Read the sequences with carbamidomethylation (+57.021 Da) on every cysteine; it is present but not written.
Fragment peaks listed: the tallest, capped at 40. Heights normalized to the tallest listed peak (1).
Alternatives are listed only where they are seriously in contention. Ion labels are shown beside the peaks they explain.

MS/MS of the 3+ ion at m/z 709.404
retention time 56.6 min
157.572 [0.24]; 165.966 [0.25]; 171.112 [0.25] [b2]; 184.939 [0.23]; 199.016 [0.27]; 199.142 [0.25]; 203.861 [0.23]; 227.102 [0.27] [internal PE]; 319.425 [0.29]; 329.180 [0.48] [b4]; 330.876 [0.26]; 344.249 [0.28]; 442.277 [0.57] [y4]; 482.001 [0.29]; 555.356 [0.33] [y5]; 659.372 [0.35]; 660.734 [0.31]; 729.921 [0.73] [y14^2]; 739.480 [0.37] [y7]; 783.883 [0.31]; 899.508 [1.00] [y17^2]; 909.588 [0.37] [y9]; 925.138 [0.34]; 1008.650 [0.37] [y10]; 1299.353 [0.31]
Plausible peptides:
* GLGTPEIPSHEVGLAILGPLR, probability 90%
Mods: none; Calculated monoisotopic mass: 2125.1895 Da; Explained intensity: 53%; Backbone bonds with an ion: 8 of 20; Species: Mycolicibacterium smegmatis; Measured neutral mass: 2125.190 Da; Order not shown by the fragments: G1-L2, G3-T4, P5-I7, P8-E11, G13-L14, A15-I16, G18-R21

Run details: The sample was taken from Mycolicibacterium smegmatis. FLAG pull-downs were used to find interaction partners of the essential transcription factor CarD and of ApeB in Mycobacterium smegmatis. Eluates from CarD-FLAG, ApeB-FLAG and untagged wild-type strains were analysed at exponential and stationary growth phase, one run each. Sample conditions: material: cells; genotype: CarD-FLAG; treatment: anhydrotetracycline induction; dose: 1 ng/mL anhydrotetracycline; time: stationary phase (24 h); medium: Middlebrook 7H9 with 0.2% glycerol and 0.05% Tween 80; extract: anti-FLAG immunoprecipitation eluate. Proteins were cut into peptides with trypsin. Tandem mass spectra were obtained on Orbitrap Fusion Lumos by means of HCD fragmentation.